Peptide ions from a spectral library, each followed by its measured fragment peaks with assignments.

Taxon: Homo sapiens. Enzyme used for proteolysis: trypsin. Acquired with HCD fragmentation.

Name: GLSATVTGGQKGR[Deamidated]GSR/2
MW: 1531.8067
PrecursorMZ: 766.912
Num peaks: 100
143.1179 35 a2
159.0763 5 internal SA
171.1127 21 b2
173.0921 5 internal AT
173.1285 9 internal LS-28
175.1191 9 y1
201.1233 12 internal LS
240.1343 36 b3-18
242.1139 17 internal SAT-18
254.1500 7 internal LSA-18
258.1445 27 b3
260.1240 11 internal SAT
272.1602 4 internal LSA
281.1242 5
283.1761 8
299.1352 11
311.1713 22 b4-18
313.1870 5
317.1456 4
319.1720 17 y3
323.1705 7
329.1820 6 b4
341.1813 12
344.1562 5 internal TGGQ
359.1924 6 internal SATV
367.1962 5
380.1917 8
384.2245 5
394.2086 12
398.2034 9
402.2336 11 a5
412.2185 23 b5-18
423.2351 11
430.2300 16 b5
442.2293 4
452.2409 6 y9(2+)
466.2407 30
466.2665 6
476.2533 5 y4
481.2636 11
483.2658 10
483.2928 6
490.2719 9
493.2777 10
494.2505 10 y10-17(2+)
502.7647 15 y10(2+)
511.2878 10 b6-18
516.2510 6 y5-17
530.7955 6
533.2793 22 y5
537.2742 4
543.7859 4 y11-17(2+)
552.2993 12 y11(2+)
581.3197 5
594.3111 5 y12-17(2+)
602.8242 15 y12(2+)
616.8344 8
618.3672 5
629.3329 8 y13-18(2+)
638.3384 7 y13(2+)
651.3451 6
660.3543 5
661.3740 9 y6
672.8494 6 y14-18(2+)
673.3436 7 y14-17(2+)
681.8572 12 y14(2+)
736.3968 7
739.3464 4
745.4069 24
749.8849 4
757.9003 6 precursor-18(2+)
758.4025 13 precursor-17(2+)
758.8921 4
789.4276 4 y7
803.4492 10
804.4412 5
846.4534 17 y8
860.4697 23
886.4460 12 y9-17
903.4755 48 y9
943.4945 5
944.4805 6
960.4969 4
961.5173 42
970.4555 5
987.4984 23 y10-17
1004.5230 100 y10
1060.5839 22
1086.5626 10 y11-17
1103.5912 40 y11
1161.6360 16
1162.6187 8
1186.6149 4
1187.5969 7
1204.6366 39 y12
1232.6566 4
1275.6554 8
1319.6676 5
1345.6648 4
1362.6816 6
Match probability: 99%